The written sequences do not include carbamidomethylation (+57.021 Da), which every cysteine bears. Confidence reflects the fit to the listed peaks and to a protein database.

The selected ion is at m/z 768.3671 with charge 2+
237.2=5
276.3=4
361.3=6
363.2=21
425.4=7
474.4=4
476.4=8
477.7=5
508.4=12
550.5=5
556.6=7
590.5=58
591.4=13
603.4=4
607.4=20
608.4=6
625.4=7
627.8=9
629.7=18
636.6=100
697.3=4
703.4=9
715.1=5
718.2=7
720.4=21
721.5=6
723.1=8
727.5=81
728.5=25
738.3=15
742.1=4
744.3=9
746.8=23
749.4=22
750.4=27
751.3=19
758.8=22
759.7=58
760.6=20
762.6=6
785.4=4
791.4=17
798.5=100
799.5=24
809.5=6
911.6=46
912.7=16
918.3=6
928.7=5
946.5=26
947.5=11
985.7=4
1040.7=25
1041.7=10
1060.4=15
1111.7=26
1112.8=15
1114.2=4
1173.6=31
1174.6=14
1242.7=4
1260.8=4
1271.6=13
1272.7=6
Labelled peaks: y2+ (276.3), y3+ (363.2), y4+ (476.4), y5+ (590.5), y6+ (727.5), y7+ (798.5), y8+ (911.6), y9+ (1040.7), y10+ (1111.7), y11+ (1271.6), y11++ (636.6), b5+ (625.4), b6+ (738.3), b7+ (809.5), b8+ (946.5), b9+ (1060.4), b10+ (1173.6), b11+ (1260.8), b5-H2O+ (607.4), b6-H2O+ (720.4), b7-H2O+ (791.4), b11-H2O+ (1242.7), a2+ (237.2), precursor-H2O++ (759.7), y5+ M+1 (591.4), b5-H2O+ M+1 (608.4), b6-H2O+ M+1 (721.5), y6+ M+1 (728.5), y7+ M+1 (799.5), y8+ M+1 (912.7), b8+ M+1 (947.5), y9+ M+1 (1041.7), y10+ M+1 (1112.8), b10+ M+1 (1174.6), y11+ M+1 (1272.7)
ID: TYCAEIAHNISTR - 0.99
Theoretical neutral mass: 1534.7198 Da
Error: -0.1 ppm
Matched intensity: 75%
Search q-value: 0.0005
Order not shown by the fragments: T1-Y2, T12-R13

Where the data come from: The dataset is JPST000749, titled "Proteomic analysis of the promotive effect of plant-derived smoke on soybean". Digestion: trypsin. What were the spectra measured on? LTQ Orbitrap. Fragment m/z values are accurate only to about 0.5.